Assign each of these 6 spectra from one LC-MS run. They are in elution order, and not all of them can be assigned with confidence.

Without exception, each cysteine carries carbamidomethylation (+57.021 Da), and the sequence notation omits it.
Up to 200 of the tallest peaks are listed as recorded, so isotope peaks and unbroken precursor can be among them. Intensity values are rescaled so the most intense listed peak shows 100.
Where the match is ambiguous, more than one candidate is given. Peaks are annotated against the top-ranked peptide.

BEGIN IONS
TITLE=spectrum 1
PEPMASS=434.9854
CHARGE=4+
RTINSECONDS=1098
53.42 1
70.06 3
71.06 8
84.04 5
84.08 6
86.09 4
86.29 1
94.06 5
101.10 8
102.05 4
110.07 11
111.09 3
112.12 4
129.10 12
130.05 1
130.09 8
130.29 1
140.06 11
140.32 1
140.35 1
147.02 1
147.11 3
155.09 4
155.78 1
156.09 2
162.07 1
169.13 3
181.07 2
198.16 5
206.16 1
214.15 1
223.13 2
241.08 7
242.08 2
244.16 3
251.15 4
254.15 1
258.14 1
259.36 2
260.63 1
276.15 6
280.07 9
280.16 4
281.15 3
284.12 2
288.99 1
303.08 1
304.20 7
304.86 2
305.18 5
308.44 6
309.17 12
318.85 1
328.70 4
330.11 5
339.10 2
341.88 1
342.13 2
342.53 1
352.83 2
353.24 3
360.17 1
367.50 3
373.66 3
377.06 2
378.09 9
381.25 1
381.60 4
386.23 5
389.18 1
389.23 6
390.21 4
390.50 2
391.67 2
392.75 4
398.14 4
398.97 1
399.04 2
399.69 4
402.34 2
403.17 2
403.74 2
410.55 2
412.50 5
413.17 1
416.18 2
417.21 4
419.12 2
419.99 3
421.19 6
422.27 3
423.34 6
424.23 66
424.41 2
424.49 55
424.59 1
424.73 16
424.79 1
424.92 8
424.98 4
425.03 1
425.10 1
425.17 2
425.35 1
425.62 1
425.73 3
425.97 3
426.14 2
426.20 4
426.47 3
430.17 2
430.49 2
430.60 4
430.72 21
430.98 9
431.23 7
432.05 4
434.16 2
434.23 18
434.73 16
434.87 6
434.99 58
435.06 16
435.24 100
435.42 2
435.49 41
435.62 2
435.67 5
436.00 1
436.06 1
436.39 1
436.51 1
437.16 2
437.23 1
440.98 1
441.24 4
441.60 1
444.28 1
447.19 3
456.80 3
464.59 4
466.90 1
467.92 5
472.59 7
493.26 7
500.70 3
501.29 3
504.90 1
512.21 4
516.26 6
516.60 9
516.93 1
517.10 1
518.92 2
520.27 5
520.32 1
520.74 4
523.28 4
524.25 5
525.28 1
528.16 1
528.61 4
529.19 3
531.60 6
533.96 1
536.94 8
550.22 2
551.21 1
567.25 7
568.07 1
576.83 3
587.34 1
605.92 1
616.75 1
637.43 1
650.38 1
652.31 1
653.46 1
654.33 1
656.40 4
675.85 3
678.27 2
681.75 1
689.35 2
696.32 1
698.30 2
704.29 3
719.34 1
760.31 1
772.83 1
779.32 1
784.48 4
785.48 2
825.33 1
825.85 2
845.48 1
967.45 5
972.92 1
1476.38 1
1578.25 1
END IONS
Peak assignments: none made
Ranking: no reliable match

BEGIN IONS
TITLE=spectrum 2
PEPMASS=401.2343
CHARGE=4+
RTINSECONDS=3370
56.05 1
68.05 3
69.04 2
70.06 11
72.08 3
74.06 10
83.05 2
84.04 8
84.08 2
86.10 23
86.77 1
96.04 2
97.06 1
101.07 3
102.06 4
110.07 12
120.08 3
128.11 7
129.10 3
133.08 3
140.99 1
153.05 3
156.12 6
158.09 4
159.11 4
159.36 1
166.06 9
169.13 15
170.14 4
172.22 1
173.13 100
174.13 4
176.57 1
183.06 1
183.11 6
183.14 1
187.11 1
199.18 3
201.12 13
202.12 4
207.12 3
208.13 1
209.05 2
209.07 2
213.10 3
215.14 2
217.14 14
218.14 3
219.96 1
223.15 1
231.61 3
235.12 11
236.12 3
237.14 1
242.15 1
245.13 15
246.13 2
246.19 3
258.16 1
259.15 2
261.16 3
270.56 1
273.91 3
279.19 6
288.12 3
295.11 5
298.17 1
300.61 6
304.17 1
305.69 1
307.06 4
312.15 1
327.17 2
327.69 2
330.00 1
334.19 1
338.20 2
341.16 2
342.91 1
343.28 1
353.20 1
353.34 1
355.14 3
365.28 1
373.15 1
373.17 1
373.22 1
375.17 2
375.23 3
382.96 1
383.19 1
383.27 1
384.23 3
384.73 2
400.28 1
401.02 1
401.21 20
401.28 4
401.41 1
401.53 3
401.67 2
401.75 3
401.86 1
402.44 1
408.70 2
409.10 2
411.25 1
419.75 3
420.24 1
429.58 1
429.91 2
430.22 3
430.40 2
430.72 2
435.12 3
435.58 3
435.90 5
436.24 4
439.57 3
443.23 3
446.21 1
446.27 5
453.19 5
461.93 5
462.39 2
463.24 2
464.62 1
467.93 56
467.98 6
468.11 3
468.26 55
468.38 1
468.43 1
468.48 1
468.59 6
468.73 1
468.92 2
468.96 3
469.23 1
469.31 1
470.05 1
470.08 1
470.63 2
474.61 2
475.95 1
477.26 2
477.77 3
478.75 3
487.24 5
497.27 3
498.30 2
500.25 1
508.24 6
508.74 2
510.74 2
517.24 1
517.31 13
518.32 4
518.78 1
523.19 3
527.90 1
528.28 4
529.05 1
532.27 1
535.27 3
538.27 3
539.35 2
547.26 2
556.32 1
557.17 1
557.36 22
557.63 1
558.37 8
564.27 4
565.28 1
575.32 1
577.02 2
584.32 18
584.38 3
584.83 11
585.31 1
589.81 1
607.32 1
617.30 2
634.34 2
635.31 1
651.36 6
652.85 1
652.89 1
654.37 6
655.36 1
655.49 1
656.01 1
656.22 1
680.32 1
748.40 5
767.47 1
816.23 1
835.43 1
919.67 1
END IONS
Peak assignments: 70.06 = imm(P), 72.08 = imm(V), 74.06 = a1, 86.10 = imm(L/I), 110.07 = imm(H), 158.09 = y1-NH3, 173.13 = a2, 174.13 = a2 isotope, 183.11 = b2-H2O, 201.12 = b2, 258.16 = y2-H2O, 298.17 = b3, 327.69 = y6²⁺, 375.23 = y3, 384.23 = y7²⁺, 384.73 = y7²⁺ isotope, 419.75 = y8²⁺, 446.27 = y4, 477.26 = y9²⁺, 517.31 = y5, 518.32 = y5 isotope, 654.37 = y6
Ranking:
- TVPHLVDAIHAAVTR at M+2: 0.85
- another sequence or form: 0.15

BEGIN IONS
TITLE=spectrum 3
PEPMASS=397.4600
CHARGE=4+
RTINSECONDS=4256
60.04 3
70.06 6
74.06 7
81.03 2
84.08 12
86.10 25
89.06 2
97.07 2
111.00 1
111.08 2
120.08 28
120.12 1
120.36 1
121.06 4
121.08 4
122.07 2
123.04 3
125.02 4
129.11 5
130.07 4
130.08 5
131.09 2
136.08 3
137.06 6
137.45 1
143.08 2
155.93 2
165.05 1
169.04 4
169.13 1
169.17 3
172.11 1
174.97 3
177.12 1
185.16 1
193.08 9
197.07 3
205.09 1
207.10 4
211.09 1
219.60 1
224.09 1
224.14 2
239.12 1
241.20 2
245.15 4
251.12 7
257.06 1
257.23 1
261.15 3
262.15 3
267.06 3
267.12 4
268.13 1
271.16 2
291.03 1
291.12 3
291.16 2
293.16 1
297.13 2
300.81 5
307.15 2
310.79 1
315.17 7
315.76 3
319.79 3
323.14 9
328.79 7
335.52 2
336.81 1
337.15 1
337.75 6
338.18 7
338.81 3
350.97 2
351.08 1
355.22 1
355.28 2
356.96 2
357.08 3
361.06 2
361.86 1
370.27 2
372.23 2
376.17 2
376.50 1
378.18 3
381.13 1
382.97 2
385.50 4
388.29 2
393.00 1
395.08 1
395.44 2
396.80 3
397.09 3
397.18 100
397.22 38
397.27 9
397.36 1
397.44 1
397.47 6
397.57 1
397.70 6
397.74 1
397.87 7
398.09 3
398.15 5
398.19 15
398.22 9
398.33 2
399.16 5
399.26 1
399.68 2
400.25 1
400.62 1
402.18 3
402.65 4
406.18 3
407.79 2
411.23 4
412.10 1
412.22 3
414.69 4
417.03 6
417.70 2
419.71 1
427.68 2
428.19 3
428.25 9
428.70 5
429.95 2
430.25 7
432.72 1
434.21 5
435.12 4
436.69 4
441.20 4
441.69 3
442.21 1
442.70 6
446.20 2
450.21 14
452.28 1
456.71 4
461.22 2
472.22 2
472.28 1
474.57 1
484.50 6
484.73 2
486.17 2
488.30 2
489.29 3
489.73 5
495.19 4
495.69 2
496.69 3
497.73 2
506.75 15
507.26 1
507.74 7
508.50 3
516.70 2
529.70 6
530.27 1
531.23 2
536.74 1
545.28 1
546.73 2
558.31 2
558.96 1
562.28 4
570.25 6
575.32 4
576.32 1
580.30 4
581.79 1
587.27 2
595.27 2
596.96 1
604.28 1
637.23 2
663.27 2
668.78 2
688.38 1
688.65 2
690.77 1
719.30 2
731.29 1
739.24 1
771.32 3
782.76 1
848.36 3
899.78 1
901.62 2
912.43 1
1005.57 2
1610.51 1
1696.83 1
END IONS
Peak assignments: 60.04 = imm(S), 74.06 = y1²⁺, 84.08 = imm(K-NH3), 86.10 = imm(L/I), 120.08 = imm(F), 245.15 = y4²⁺, 315.17 = b3, 400.25 = a4, 406.18 = y7-NH3²⁺, 411.23 = b4-NH3, 414.69 = y7²⁺, 428.25 = b4, 441.20 = y8-H2O²⁺, 441.69 = y8-NH3²⁺, 450.21 = y8²⁺, 456.71 = b8²⁺, 472.28 = y4-NH3, 489.29 = y4, 497.73 = b9-NH3²⁺, 506.75 = y9²⁺, 575.32 = b5, 580.30 = y10²⁺, 912.43 = b8
Ranking:
- KGELFLADVSTQLK + a potassium ion in place of a proton (+37.956 Da) (site open): 0.90

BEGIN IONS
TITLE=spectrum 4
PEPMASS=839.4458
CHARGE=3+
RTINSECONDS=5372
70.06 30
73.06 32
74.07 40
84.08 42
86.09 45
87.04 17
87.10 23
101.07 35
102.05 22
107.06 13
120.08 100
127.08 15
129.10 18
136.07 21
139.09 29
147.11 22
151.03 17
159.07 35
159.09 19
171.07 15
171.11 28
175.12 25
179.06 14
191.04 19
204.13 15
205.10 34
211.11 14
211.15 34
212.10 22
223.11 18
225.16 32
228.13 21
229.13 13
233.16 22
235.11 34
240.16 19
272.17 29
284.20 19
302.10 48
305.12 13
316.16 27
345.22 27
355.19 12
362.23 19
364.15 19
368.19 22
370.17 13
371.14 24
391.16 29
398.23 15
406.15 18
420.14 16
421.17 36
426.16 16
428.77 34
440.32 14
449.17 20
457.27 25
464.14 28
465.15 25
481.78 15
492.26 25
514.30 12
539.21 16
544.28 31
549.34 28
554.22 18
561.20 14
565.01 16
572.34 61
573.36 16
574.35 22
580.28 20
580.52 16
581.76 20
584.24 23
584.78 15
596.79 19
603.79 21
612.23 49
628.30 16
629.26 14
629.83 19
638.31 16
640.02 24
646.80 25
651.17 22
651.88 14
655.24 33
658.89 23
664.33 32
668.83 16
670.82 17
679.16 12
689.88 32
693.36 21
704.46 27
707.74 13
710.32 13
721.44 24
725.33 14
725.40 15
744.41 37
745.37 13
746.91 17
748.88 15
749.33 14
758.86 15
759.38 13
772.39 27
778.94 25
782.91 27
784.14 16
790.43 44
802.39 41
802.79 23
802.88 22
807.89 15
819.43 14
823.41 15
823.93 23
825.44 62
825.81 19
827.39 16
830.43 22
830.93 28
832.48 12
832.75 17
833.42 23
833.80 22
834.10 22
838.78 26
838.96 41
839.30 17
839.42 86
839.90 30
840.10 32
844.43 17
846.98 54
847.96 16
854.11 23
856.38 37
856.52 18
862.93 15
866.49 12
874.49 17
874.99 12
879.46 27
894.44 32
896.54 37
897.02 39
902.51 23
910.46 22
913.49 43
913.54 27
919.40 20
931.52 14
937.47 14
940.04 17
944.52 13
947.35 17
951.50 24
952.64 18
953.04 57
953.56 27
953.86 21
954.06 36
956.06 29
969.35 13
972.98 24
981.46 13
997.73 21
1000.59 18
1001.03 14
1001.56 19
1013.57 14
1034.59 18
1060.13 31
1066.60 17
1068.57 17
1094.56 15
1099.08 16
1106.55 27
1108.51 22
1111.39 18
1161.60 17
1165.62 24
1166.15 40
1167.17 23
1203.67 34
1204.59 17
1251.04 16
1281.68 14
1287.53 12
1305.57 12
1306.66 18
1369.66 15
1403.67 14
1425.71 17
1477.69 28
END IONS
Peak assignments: 70.06 = imm(P), 84.08 = imm(K-NH3), 86.09 = imm(L/I), 101.07 = imm(Q), 102.05 = imm(E), 120.08 = imm(F), 159.07 = a2, 229.13 = y2-H2O, 302.10 = b3, 428.77 = y8²⁺, 449.17 = b4, 457.27 = y9²⁺, 612.23 = b5, 638.31 = b11²⁺, 725.33 = b6, 746.91 = y14²⁺, 758.86 = b13²⁺, 790.43 = y15²⁺, 802.39 = b14²⁺, 833.42 = precursor-H2O³⁺, 846.98 = y16²⁺, 856.52 = y8, 913.54 = y9, 937.47 = b8, 944.52 = y18-NH3²⁺, 951.50 = b17²⁺, 953.04 = y18²⁺, 1000.59 = y10, 1034.59 = y19²⁺, 1165.62 = y21²⁺, 1403.67 = b12
Ranking:
- GEDFYLVLSHNQLSGKIPASLGK(+43.01): 0.35
- another sequence or form: 0.65

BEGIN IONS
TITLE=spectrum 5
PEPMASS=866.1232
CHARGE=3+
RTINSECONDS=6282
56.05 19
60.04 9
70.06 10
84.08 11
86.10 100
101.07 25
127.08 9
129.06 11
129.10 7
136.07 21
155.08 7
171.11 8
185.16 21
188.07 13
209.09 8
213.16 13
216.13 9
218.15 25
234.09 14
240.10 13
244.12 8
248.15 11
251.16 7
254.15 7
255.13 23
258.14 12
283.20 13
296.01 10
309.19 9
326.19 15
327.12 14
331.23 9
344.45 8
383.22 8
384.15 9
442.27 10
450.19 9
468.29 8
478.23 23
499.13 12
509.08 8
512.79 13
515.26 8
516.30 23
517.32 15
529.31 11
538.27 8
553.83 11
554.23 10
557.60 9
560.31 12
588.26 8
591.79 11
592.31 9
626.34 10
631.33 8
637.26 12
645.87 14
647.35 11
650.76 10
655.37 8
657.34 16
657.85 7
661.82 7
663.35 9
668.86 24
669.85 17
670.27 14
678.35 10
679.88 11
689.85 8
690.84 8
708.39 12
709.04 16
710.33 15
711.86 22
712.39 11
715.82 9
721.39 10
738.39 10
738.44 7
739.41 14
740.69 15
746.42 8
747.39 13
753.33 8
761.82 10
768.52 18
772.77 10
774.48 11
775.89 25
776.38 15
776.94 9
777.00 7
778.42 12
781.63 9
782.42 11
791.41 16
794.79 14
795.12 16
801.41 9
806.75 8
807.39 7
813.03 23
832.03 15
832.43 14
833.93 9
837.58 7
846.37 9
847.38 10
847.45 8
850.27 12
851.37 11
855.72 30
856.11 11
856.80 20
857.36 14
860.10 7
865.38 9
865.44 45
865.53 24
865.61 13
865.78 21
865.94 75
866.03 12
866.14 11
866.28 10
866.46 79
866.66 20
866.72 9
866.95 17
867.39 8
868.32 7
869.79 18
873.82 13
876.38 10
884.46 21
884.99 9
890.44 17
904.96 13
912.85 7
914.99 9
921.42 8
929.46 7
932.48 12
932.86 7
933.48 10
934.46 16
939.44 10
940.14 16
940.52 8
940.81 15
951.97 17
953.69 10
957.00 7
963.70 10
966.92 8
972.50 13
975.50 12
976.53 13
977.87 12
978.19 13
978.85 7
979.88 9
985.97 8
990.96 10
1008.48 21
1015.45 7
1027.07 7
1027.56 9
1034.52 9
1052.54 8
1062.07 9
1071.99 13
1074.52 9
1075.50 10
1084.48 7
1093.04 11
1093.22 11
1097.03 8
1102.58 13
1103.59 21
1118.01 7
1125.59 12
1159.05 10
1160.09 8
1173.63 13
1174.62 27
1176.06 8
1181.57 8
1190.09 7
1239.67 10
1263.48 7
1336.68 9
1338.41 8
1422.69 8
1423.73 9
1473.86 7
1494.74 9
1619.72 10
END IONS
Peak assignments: 86.10 = imm(L/I), 129.10 = y1-H2O, 218.15 = y2, 331.23 = y3, 516.30 = y5, 529.31 = b5, 647.35 = y6, 711.86 = b13²⁺, 738.39 = b14-H2O²⁺, 746.42 = y7, 747.39 = b14²⁺, 775.89 = b15²⁺, 832.43 = b16²⁺, 860.10 = precursor-NH3³⁺, 865.78 = precursor³⁺, 932.48 = y9, 933.48 = y9 isotope, 1034.52 = b10-H2O, 1052.54 = b10, 1102.58 = y11, 1103.59 = y11 isotope, 1173.63 = y12, 1174.62 = y12 isotope, 1181.57 = b11, 1422.69 = b13
Ranking:
- ISSLQSHEAVELQAGLDAVMQGLAK at M+1: 0.50
- another sequence or form: 0.50

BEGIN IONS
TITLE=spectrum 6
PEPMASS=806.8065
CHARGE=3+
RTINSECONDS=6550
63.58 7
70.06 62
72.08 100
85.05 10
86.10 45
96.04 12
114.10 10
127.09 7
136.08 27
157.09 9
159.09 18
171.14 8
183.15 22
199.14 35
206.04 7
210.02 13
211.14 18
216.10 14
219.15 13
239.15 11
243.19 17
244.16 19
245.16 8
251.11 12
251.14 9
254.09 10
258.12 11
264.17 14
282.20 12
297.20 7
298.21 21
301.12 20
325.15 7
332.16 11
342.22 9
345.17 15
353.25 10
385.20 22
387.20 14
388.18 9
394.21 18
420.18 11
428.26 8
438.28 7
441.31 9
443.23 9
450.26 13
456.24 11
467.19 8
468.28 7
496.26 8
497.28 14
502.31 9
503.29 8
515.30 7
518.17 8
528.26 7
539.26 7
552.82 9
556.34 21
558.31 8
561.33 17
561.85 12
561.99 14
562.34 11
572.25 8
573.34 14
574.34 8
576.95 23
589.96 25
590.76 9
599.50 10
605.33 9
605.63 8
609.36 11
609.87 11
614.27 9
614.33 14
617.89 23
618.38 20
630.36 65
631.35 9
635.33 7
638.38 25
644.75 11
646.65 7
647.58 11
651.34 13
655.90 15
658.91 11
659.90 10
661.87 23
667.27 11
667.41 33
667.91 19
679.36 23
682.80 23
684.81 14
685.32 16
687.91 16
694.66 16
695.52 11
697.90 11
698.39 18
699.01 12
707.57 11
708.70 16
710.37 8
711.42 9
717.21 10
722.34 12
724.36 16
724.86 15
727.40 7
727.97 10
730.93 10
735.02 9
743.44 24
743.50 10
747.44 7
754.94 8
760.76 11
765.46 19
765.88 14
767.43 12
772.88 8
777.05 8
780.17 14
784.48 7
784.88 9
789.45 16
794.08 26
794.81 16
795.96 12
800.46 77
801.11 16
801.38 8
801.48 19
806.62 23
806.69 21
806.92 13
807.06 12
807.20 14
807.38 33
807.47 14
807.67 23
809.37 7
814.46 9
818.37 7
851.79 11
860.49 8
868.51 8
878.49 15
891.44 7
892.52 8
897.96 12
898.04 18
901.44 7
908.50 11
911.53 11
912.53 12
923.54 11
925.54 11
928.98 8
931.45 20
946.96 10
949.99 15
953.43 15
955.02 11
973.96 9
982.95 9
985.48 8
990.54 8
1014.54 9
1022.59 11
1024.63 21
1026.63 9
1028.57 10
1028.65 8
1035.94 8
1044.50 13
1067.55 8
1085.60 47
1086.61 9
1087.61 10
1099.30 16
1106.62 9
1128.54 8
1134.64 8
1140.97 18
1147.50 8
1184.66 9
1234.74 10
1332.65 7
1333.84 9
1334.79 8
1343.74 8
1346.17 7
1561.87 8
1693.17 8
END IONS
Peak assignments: 70.06 = imm(P), 72.08 = imm(V), 86.10 = imm(L/I), 199.14 = b2, 298.21 = b3, 450.26 = y9²⁺, 502.31 = y4, 552.82 = b10-NH3²⁺, 561.33 = b10²⁺, 573.34 = y5, 574.34 = y5 isotope, 609.36 = b6-NH3, 617.89 = b11²⁺, 630.36 = y6, 658.91 = b12-NH3²⁺, 667.41 = b12²⁺, 697.90 = y14²⁺, 743.44 = y7, 800.46 = y8, 911.53 = b8, 912.53 = b8 isotope, 923.54 = b18²⁺, 1024.63 = b9, 1028.57 = y10, 1085.60 = y11, 1184.66 = y12, 1234.74 = b11, 1333.84 = b12
Ranking:
- VVVLNTK(+43.01)NLPLVGEVGLGADLVR: 0.85
- another sequence or form: 0.15

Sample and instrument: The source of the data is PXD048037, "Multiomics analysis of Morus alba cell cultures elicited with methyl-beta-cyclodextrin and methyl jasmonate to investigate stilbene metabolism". The sample was prepared from Morus alba. Recorded for this sample: material: suspension culture cells; extract: total protein, phenol extraction, tryptic digest. Peptides were produced with trypsin as the protease. Spectra from 6550 iFunnel Q-TOF LC/MS, fragmentation method CID.